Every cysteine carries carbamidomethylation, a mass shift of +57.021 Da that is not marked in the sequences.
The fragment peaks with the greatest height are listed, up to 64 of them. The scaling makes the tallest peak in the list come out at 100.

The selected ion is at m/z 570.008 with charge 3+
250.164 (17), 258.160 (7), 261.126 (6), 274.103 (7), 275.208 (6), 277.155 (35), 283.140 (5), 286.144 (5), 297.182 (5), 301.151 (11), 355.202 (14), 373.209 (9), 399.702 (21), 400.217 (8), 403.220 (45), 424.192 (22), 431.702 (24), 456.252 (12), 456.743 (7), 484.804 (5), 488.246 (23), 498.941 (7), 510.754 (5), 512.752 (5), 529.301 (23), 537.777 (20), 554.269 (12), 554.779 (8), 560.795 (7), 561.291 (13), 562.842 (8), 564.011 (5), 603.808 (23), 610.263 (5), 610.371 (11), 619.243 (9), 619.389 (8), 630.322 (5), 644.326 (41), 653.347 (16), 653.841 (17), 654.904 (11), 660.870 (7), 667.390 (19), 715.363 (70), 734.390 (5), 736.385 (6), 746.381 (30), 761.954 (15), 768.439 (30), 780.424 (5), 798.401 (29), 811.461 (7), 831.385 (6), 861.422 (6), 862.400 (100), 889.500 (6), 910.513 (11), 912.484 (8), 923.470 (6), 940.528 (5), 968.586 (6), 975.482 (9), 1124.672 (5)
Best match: GKDVAIGVSGHSVIIKK (high, 90%)
Calculated monoisotopic mass: 1707.0043 Da
Intensity explained: 12%
Bonds covered: 8 of 16
Protein: Type IV pilus biogenesis protein PilM (pilM, Q1D0B0)
Position in protein: 109-125
Protein's organism: Myxococcus xanthus
Order not fixed by the main ion series: G1-K2, G7-V8, S9-I14
Labelled peaks: 275.21 -> y2, 968.59 -> y9, 484.80 -> y9++, 1124.67 -> y11, 562.84 -> y11++, 619.39 -> y12++, 654.90 -> y13++, 761.95 -> y15++, 301.15 -> b3, 400.22 -> b4, 660.87 -> b14++, 610.37 -> y12-H2O++, 283.14 -> b3-H2O, 564.01 -> precursor-H2O+++

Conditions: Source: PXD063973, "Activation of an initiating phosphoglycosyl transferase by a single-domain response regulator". Derived from Myxococcus xanthus DK 1622. Sample conditions: strain: DK1622 background; material: cells. Enzymatic digestion was performed using trypsin. Tandem mass spectra were obtained on Orbitrap Exploris 480 by means of HCD fragmentation.